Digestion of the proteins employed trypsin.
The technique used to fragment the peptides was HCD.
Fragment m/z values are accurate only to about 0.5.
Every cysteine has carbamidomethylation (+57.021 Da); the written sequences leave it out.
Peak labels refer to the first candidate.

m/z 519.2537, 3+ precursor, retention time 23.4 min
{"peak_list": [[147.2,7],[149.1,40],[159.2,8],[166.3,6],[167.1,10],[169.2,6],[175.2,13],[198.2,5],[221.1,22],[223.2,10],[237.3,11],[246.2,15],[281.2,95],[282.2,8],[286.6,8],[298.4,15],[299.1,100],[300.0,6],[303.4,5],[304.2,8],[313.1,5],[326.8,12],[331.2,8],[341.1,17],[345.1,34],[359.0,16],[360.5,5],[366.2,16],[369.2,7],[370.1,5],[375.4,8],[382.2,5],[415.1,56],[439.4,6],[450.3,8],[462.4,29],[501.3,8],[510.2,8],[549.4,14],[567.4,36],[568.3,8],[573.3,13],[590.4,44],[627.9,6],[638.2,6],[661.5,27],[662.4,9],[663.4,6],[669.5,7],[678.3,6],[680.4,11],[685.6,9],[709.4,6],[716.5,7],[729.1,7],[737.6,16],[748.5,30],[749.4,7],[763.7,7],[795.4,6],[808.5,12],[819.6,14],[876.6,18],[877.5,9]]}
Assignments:
* 175.2 = y1 +R
* 246.2 = y2 +A
* 375.4 = y3 +E
* 462.4 = y4 +S
* 590.4 = y5 +Q
* 661.5 = y6 +A
* 748.5 = y7 +S
* 819.6 = y8 +A
* 876.6 = y9 +G
* 729.1 = y14++
* 237.3 = b2 +VH
* 366.2 = b3 +E
* 567.4 = b5 +SN
* 680.4 = b6 +I
* 737.6 = b7 +G
* 369.2 = b7++
* 808.5 = b8 +A
* 549.4 = b5-H2O
* 568.3 = b5 isotope
* 749.4 = y7 isotope
* 877.5 = y9 isotope
Match: VHESNIGASAQSEAR, probability 99%
Modified residues: none
Theoretical neutral mass: 1554.7386 Da
Error: +0.4 ppm
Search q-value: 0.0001
Protein's organism: Deinococcus radiodurans
Observed mass: 1554.739 Da